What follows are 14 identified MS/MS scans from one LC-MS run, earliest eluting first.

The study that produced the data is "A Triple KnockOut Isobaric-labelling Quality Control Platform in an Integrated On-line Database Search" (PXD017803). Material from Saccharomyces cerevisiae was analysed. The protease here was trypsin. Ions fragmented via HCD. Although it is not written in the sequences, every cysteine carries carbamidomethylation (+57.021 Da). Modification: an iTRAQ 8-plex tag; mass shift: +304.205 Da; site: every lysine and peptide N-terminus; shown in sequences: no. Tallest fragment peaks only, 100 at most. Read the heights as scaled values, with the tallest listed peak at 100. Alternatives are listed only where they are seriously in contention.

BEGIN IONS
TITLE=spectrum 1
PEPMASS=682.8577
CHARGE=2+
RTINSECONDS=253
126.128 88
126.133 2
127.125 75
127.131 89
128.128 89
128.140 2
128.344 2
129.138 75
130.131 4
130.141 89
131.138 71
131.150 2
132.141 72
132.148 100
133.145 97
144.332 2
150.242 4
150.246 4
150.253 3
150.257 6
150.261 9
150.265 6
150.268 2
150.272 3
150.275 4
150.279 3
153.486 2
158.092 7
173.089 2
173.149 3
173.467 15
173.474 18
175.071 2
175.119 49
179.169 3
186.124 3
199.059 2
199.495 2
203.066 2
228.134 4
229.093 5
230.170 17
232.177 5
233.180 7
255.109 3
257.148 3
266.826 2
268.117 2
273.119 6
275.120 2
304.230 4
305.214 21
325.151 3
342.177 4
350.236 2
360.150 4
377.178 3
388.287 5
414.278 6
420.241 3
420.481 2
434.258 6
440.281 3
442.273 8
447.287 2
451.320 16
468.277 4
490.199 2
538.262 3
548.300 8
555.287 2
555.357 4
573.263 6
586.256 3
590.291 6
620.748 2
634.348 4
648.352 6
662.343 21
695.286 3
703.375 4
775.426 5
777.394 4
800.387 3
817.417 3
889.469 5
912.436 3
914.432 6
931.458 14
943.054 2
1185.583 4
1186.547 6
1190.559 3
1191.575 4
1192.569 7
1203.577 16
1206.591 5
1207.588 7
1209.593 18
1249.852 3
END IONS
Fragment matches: 175.119 y1; 377.178 y3; 590.291 y5; 703.375 y6; 817.417 y7; 931.458 y8; 434.258 b1; 548.300 b2; 662.343 b3; 775.426 b4; 889.469 b5; 158.092 y1-17; 273.119 y2-17; 360.150 y3-17; 573.263 y5-17; 800.387 y7-17; 914.432 y8-17; 634.348 a3; 305.214 cleaved tag
Leading candidate: ENNINVSDR 0.90
PTMs: only the fixed ones
Mass error: +0.7 ppm
Explained intensity: 13%
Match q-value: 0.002

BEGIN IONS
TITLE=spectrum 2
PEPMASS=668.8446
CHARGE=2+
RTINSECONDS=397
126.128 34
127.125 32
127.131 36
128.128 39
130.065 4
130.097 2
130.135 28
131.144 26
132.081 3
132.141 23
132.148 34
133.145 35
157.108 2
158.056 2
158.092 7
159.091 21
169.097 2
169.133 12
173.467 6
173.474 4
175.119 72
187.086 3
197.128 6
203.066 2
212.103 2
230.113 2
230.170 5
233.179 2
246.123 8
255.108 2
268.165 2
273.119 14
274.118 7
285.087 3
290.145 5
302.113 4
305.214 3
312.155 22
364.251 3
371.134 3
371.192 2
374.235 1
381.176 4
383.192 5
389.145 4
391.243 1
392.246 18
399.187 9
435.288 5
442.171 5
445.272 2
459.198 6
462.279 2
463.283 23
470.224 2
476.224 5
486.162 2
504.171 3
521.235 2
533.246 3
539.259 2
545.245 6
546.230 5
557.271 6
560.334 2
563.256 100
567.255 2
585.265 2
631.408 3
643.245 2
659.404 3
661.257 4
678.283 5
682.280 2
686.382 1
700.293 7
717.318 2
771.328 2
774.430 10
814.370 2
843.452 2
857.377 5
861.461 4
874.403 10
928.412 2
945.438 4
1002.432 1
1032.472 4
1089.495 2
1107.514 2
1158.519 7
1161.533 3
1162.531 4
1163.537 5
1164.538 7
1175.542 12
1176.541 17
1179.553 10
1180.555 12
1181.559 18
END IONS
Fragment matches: 175.119 y1; 290.145 y2; 476.224 y3; 563.256 y4; 678.283 y5; 874.403 y7; 945.438 y8; 392.246 b1; 463.283 b2; 560.334 b3; 659.404 b4; 774.430 b5; 861.461 b6; 157.108 y1-18; 158.092 y1-17; 273.119 y2-17; 459.198 y3-17; 545.245 y4-18; 546.230 y4-17; 661.257 y5-17; 857.377 y7-17; 928.412 y8-17; 445.272 b2-18; 843.452 b6-18; 364.251 a1; 435.288 a2; 631.408 a4; 268.165 int APV; 312.155 int PVD; 371.134 int DSW-18; 383.192 int APVD; 389.145 int DSW; 399.187 int PVDS; 504.171 int DSWD; 585.265 int PVDSW; 700.293 int PVDSWD; 159.091 immonium W; 305.214 cleaved tag
Leading candidate: SAPVDSWDR 0.99
PTMs: only the fixed ones
Mass error: +1.5 ppm
Explained intensity: 44%
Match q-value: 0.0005

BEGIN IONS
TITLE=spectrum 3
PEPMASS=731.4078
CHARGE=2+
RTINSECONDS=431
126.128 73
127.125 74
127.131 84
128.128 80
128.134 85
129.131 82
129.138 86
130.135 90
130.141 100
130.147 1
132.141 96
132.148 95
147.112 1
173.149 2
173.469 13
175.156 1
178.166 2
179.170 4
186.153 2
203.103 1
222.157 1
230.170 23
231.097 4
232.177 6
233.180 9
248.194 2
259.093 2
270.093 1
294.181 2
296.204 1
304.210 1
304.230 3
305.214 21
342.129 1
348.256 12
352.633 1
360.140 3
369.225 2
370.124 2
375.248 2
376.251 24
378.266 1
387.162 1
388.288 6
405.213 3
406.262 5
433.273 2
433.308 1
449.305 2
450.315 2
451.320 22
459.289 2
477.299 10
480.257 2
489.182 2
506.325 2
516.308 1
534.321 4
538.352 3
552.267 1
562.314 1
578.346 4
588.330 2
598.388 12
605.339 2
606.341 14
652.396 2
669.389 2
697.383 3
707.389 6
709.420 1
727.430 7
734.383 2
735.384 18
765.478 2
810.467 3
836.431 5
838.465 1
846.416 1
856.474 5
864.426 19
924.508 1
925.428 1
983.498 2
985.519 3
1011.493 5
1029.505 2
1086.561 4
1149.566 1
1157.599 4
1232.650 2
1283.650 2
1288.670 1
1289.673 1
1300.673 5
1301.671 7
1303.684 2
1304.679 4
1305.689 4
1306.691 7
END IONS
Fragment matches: 451.320 y1; 598.388 y2; 727.430 y3; 856.474 y4; 985.519 y5; 1086.561 y6; 376.251 b1; 477.299 b2; 606.341 b3; 735.384 b4; 864.426 b5; 1011.493 b6; 433.308 y1-18; 709.420 y3-18; 838.465 y4-18; 459.289 b2-18; 588.330 b3-18; 846.416 b5-18; 348.256 a1; 449.305 a2; 578.346 a3; 707.389 a4; 836.431 a5; 983.498 a6; 305.214 cleaved tag
Leading candidate: ATEEEFK 0.90
PTMs: only the fixed ones
Mass error: +2.6 ppm
Explained intensity: 15%
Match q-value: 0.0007

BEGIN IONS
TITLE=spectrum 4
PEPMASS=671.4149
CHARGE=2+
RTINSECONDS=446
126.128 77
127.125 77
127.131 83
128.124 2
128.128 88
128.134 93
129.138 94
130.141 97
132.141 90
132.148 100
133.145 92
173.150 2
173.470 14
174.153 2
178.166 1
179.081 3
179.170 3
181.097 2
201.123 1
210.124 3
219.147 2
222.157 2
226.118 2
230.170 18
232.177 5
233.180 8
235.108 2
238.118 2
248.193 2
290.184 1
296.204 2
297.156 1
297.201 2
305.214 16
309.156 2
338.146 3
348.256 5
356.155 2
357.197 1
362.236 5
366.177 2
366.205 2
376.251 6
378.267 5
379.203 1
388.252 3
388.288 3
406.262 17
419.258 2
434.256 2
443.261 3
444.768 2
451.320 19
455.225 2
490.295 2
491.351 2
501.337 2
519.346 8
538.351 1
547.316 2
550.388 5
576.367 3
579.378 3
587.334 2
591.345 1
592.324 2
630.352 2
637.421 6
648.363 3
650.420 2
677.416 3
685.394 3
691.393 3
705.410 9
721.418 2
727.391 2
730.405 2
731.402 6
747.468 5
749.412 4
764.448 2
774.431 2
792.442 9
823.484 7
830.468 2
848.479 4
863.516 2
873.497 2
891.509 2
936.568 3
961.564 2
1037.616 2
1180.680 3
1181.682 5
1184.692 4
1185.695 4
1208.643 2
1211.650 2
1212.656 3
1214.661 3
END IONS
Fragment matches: 451.320 y1; 550.388 y2; 637.421 y3; 823.484 y5; 936.568 y6; 406.262 b1; 519.346 b2; 576.367 b3; 705.410 b4; 792.442 b5; 891.509 b6; 501.337 b2-18; 774.431 b5-18; 873.497 b6-18; 378.267 a1; 491.351 a2; 677.416 a4; 764.448 a5; 863.516 a6; 305.214 cleaved tag
Leading candidate: TIGESVK 0.90
PTMs: only the fixed ones
Mass error: +2.1 ppm
Explained intensity: 10%
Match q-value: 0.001

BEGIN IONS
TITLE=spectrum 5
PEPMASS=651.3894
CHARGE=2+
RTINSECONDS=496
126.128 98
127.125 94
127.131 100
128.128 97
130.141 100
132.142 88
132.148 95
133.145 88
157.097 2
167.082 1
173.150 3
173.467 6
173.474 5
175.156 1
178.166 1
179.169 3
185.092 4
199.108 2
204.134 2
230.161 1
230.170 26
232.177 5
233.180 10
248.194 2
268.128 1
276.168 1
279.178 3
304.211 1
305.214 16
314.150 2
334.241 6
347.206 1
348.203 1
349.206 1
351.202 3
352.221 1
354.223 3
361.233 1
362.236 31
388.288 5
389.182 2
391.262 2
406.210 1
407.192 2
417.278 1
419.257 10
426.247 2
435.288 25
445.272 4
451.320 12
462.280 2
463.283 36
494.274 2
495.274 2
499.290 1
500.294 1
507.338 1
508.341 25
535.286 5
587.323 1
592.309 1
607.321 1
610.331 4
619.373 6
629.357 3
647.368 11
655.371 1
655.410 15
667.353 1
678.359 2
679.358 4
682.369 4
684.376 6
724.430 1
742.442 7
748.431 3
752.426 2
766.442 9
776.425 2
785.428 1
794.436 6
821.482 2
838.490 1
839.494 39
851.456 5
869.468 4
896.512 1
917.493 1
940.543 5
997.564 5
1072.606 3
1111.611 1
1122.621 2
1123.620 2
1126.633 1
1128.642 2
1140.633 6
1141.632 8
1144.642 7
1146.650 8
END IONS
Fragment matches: 451.320 y1; 508.341 y2; 655.410 y3; 742.442 y4; 839.494 y5; 940.543 y6; 362.236 b1; 463.283 b2; 647.368 b4; 794.436 b5; 851.456 b6; 724.430 y4-18; 821.482 y5-18; 445.272 b2-18; 629.357 b4-18; 776.425 b5-18; 334.241 a1; 435.288 a2; 619.373 a4; 766.442 a5; 305.214 cleaved tag
Leading candidate: GTPSFGK 0.99
PTMs: only the fixed ones
Mass error: +3.2 ppm
Explained intensity: 21%
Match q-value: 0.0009

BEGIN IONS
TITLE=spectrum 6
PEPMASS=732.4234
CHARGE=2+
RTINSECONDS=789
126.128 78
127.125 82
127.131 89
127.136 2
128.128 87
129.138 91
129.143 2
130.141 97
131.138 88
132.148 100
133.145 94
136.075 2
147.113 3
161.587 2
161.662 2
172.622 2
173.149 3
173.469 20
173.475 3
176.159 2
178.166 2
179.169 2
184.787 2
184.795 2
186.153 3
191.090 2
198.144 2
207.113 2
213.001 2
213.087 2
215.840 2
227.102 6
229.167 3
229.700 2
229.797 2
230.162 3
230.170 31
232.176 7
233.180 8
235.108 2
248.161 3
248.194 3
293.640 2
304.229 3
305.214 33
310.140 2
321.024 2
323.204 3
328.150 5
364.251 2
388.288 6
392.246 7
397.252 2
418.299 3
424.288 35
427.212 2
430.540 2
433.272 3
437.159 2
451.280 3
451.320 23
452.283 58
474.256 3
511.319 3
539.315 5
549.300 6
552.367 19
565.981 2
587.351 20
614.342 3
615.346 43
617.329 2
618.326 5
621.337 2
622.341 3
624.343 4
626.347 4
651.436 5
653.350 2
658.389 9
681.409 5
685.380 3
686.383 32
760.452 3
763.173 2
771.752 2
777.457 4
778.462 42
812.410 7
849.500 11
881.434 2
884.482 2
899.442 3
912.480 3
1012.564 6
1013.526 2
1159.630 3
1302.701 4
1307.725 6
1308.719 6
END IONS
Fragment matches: 451.320 y1; 552.367 y2; 681.409 y3; 778.462 y4; 849.500 y5; 1012.564 y6; 452.283 b1; 615.346 b2; 686.383 b3; 912.480 b5; 1013.526 b6; 760.452 y4-18; 424.288 a1; 587.351 a2; 658.389 a3; 884.482 a5; 310.140 int PET-18; 328.150 int PET; 136.075 immonium Y; 305.214 cleaved tag
Leading candidate: FYAPETK 0.99
PTMs: only the fixed ones
Mass error: +2.8 ppm
Explained intensity: 25%
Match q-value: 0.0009

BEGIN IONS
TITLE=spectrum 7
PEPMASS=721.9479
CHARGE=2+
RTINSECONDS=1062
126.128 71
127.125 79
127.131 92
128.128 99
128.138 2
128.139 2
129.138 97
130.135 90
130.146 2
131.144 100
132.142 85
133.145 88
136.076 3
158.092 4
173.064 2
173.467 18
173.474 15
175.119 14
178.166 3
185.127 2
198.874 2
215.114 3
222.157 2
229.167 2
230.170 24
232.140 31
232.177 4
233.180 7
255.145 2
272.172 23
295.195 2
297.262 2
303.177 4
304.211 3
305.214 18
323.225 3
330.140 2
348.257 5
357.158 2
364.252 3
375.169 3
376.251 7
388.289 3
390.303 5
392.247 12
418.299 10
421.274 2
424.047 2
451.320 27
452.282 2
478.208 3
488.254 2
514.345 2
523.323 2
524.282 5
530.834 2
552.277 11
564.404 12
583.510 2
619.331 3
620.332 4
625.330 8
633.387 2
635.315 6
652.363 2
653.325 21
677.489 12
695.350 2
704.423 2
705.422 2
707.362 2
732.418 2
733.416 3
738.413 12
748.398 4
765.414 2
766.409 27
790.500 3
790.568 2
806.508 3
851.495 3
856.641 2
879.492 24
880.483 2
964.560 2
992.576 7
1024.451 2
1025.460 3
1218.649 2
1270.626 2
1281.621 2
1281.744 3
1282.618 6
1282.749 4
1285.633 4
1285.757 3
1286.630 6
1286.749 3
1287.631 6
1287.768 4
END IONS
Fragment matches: 451.320 y1; 564.404 y2; 677.489 y3; 790.568 y4; 392.247 b1; 552.277 b2; 653.325 b3; 766.409 b4; 879.492 b5; 992.576 b6; 635.315 b3-18; 748.398 b4-18; 364.252 a1; 524.282 a2; 625.330 a3; 738.413 a4; 851.495 a5; 305.214 cleaved tag; 880.483 b5 M+1
Leading candidate: SCTILIK 0.90
PTMs: only the fixed ones
Mass error: +1.7 ppm
Explained intensity: 16%
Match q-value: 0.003

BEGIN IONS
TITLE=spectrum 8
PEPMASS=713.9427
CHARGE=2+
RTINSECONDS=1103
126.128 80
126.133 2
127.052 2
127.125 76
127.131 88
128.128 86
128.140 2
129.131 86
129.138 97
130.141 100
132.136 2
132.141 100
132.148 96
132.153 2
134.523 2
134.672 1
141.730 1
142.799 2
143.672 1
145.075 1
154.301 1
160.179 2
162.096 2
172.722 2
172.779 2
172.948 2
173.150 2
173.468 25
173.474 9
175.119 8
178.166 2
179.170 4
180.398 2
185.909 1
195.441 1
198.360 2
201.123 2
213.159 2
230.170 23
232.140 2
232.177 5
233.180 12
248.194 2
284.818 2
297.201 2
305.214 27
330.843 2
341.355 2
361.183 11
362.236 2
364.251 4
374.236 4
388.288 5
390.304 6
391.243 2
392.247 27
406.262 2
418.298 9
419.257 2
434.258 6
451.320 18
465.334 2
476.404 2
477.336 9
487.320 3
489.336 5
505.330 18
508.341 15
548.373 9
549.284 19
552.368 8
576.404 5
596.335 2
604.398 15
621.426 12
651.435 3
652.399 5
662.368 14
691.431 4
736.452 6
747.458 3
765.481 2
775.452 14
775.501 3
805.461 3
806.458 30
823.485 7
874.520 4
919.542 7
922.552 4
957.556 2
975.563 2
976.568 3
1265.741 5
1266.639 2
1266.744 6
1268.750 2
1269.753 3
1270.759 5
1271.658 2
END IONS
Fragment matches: 451.320 y1; 508.341 y2; 621.426 y3; 736.452 y4; 823.485 y5; 922.552 y6; 392.247 b1; 505.330 b2; 604.398 b3; 691.431 b4; 806.458 b5; 919.542 b6; 976.568 b7; 487.320 b2-18; 364.251 a1; 477.336 a2; 576.404 a3; 305.214 cleaved tag
Leading candidate: SLVSDIGK 0.90
PTMs: only the fixed ones
Mass error: +3.9 ppm
Explained intensity: 16%
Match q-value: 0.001
Probably co-isolated: EDLLVTK (2+, m/z 713.44): 549.284 b2; 552.368 y2; 651.435 y3; 662.368 b3; 775.452 b4; 874.520 b5; 975.563 b6

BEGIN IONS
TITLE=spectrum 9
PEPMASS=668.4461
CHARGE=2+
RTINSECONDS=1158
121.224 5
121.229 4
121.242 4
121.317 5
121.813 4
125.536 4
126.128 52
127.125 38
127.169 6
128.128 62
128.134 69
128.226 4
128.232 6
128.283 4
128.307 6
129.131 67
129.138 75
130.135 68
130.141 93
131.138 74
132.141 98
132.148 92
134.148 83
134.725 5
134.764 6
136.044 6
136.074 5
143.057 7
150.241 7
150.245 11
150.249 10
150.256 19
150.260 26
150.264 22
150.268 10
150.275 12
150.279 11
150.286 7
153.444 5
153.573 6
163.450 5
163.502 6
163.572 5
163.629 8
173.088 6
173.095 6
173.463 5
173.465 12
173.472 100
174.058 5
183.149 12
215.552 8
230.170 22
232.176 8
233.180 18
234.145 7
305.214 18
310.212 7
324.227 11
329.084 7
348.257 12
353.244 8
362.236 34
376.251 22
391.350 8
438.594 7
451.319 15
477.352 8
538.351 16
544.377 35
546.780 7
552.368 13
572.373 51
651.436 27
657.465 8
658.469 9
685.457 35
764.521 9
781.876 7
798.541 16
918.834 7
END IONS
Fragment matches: 451.319 y1; 538.351 y2; 651.436 y3; 764.521 y4; 362.236 b1; 572.373 b3; 685.457 b4; 798.541 b5; 544.377 a3; 657.465 a4; 305.214 cleaved tag
Leading candidate: GPIIISK 0.90
PTMs: only the fixed ones
Mass error: +2.2 ppm
Explained intensity: 15%
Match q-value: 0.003

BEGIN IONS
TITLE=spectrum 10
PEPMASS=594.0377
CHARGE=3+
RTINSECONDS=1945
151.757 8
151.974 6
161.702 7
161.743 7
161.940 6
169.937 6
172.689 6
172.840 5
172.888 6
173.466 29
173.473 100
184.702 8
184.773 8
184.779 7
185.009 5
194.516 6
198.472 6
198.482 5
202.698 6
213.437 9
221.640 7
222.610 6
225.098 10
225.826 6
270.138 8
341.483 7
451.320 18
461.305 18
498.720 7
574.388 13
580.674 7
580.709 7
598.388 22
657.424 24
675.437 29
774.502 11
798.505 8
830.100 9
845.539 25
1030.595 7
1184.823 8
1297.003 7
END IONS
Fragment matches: 451.320 y1; 598.388 y2; 798.505 y4; 461.305 b2; 574.388 b3; 675.437 b4; 774.502 b5; 845.539 b6; 657.424 b4-18
Leading candidate: GVLTVAHSIFK 0.99
PTMs: only the fixed ones
Mass error: +2.5 ppm
Explained intensity: 33%
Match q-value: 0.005

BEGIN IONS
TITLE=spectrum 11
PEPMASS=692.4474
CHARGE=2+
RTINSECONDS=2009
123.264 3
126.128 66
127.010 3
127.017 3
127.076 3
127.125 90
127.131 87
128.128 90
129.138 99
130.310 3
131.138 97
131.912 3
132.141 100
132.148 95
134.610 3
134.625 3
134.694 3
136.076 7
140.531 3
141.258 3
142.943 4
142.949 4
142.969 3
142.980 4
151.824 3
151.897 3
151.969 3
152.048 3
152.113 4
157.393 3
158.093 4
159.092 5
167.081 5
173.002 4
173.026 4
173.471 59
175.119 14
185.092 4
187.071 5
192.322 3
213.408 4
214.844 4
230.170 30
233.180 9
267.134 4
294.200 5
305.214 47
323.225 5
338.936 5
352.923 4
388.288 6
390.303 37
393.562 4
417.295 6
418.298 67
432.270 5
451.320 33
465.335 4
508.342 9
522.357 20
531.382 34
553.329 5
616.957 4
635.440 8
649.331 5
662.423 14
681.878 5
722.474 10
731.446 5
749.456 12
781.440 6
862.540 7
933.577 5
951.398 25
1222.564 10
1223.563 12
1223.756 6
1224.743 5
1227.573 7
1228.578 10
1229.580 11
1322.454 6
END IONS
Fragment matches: 451.320 y1; 522.357 y2; 635.440 y3; 722.474 y4; 418.298 b1; 531.382 b2; 662.423 b3; 749.456 b4; 862.540 b5; 933.577 b6; 731.446 b4-18; 390.303 a1; 305.214 cleaved tag
Leading candidate: ILMSLAK 0.99
PTMs: only the fixed ones
Mass error: +1.6 ppm
Explained intensity: 21%
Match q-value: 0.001

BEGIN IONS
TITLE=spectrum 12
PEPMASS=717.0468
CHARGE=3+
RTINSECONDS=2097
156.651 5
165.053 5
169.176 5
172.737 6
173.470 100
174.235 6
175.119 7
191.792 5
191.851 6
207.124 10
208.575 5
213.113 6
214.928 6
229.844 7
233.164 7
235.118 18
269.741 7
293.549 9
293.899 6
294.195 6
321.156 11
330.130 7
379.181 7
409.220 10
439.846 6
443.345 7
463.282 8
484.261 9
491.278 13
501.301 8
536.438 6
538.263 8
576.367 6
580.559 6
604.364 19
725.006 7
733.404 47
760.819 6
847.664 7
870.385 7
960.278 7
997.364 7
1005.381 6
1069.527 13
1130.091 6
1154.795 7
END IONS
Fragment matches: 175.119 y1; 409.220 y3; 538.263 y4; 1069.527 y9; 491.278 b2; 604.364 b3; 733.404 b4; 484.261 b6(2+); 321.156 y2-17; 463.282 a2; 576.367 a3; 330.130 int AEE
Leading candidate: GELEPHLFAIAEEAYR 0.99
PTMs: only the fixed ones
Mass error: +1.3 ppm
Explained intensity: 33%
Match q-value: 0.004

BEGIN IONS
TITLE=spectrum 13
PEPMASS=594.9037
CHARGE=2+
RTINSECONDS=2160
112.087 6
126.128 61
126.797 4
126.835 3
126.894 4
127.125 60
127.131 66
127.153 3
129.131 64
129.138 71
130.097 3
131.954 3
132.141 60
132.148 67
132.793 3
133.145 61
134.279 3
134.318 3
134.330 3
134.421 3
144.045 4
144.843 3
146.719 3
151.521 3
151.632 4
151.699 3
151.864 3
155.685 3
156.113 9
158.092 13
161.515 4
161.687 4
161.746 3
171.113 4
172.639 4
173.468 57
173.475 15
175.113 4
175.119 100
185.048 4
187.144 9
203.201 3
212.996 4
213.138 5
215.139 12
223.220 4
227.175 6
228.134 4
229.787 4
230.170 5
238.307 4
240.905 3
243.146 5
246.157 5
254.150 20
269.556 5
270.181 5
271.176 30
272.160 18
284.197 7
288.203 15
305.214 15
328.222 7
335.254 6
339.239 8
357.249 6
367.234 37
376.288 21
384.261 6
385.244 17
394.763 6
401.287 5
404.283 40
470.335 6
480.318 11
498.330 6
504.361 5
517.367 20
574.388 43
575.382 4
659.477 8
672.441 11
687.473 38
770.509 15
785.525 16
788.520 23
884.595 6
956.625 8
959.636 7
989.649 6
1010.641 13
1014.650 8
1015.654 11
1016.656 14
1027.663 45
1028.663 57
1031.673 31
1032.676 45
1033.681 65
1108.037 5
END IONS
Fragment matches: 175.119 y1; 288.203 y2; 401.287 y3; 672.441 y6; 785.525 y7; 404.283 b1; 517.367 b2; 574.388 b3; 687.473 b4; 788.520 b5; 158.092 y1-17; 271.176 y2-17; 384.261 y3-17; 770.509 b5-18; 376.288 a1; 659.477 a4; 254.150 int GLT-18; 272.160 int GLT; 284.197 int LGL; 328.222 int LTI; 385.244 int LGLT; 112.087 immonium R-17; 305.214 cleaved tag; 575.382 b3 M+1
Leading candidate: VLGLTILR 0.99
PTMs: only the fixed ones
Mass error: +1.7 ppm
Explained intensity: 30%
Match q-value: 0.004

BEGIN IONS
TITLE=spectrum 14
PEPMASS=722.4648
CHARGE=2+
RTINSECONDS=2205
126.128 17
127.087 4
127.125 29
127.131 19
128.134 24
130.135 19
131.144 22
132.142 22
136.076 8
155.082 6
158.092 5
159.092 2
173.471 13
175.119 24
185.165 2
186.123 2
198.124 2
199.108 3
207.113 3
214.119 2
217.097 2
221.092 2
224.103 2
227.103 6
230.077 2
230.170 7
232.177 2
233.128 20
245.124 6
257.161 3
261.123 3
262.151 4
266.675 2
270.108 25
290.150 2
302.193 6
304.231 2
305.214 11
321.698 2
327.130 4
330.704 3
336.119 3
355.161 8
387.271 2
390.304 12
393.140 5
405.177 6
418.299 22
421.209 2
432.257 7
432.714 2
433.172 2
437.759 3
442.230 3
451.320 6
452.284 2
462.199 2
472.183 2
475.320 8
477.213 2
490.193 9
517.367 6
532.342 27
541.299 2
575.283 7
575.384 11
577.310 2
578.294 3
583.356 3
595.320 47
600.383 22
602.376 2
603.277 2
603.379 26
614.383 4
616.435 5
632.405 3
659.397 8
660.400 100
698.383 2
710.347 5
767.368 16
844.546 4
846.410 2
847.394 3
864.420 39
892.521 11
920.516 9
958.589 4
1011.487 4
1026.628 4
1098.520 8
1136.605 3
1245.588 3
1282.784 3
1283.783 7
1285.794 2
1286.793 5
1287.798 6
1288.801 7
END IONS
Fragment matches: 175.119 y1; 387.271 y3; 600.383 y5; 1026.628 y9; 418.299 b1; 517.367 b2; 616.435 b3; 844.546 b5; 958.589 b6; 158.092 y1-17; 257.161 y2-17; 583.356 y5-17; 698.383 y6-17; 390.304 a1; 305.214 cleaved tag
Leading candidate: LVVLDNVIVR 0.90
PTMs: only the fixed ones
Mass error: +1.6 ppm
Explained intensity: 14%
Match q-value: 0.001